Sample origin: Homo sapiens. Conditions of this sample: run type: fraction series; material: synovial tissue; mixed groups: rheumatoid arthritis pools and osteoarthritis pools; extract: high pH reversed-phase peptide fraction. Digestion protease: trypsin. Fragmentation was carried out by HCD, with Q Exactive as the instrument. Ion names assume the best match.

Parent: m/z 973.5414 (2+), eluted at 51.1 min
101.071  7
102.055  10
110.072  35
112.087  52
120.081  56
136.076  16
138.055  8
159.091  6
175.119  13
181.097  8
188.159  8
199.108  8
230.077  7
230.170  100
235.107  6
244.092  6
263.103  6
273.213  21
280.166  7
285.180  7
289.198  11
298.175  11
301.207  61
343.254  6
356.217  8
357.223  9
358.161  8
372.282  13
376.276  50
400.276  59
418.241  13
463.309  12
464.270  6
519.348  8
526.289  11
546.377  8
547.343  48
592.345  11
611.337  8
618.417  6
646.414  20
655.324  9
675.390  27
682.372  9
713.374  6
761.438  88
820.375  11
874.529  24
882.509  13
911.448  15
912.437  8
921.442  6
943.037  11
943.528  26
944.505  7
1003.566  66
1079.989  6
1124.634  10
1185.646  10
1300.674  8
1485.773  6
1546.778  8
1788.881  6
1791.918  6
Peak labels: nothing assigned
Matches: no peptide assigned